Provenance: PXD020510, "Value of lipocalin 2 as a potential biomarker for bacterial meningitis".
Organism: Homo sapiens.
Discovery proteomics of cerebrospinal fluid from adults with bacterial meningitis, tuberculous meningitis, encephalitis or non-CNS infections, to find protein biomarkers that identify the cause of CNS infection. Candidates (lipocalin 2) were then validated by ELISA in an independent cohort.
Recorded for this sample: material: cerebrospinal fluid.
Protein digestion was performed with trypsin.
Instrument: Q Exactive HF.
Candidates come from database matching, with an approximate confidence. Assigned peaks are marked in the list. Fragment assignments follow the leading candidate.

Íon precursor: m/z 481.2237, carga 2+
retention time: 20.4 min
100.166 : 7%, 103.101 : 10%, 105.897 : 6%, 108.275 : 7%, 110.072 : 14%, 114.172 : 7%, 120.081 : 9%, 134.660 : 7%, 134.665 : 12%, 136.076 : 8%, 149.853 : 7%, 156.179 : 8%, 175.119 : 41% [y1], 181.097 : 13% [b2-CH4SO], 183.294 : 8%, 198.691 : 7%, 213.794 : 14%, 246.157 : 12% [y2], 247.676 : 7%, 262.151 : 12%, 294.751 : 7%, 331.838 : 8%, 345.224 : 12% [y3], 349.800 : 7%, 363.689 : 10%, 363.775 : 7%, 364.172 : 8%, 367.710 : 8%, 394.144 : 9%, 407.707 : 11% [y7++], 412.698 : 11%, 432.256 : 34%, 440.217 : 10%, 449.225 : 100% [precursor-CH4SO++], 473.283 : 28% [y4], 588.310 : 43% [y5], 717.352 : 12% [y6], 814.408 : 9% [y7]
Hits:
  M[Oxidation]PEDQVAR | 0.99
Formula: C38H64N12O15S | Calculated mass: 960.4335 Da | Precursor error: -0.7 ppm | Intensity explained: 51% | Cleavages seen: 7 of 7 | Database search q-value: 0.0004 | From protein: Neurofascin (NFASC, O94856) | Observed mass: 960.433 Da